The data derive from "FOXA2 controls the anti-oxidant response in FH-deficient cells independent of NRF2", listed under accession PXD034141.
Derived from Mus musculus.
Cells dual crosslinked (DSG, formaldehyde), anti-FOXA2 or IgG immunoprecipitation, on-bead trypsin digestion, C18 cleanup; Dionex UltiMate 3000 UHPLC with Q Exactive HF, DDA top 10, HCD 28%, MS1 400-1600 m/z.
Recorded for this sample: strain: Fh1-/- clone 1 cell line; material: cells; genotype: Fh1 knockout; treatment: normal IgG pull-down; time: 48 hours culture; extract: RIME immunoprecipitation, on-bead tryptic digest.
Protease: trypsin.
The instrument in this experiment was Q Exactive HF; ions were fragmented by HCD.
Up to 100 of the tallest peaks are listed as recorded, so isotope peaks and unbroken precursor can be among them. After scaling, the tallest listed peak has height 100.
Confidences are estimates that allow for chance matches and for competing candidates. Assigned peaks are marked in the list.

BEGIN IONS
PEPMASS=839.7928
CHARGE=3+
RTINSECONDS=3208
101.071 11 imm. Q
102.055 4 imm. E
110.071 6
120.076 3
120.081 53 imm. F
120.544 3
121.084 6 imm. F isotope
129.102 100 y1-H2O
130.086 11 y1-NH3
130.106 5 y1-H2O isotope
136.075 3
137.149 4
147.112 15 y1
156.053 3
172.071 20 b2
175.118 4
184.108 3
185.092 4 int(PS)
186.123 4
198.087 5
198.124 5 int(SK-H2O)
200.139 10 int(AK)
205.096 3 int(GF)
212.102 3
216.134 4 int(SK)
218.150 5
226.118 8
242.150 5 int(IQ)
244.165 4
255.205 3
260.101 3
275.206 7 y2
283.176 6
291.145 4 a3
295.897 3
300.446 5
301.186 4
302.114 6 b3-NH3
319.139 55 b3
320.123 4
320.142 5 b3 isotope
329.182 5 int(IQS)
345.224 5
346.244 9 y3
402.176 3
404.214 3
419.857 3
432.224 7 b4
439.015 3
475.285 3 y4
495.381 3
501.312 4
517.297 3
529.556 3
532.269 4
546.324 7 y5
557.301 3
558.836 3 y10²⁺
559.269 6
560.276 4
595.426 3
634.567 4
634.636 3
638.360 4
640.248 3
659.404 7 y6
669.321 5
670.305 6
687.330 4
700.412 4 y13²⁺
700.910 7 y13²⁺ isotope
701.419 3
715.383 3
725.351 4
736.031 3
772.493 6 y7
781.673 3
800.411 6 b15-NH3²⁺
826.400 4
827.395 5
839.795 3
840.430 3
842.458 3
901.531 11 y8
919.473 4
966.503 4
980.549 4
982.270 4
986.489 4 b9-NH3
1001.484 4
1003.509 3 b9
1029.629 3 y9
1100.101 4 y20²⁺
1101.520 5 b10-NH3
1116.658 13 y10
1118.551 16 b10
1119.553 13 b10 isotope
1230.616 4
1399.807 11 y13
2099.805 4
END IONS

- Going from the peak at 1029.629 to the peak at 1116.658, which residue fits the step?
  The match is serine (S): gap 87.029, residue mass 87.032.

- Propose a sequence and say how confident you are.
    NGFIQSLKDDPSVSKEILAEAKK	confident, 99%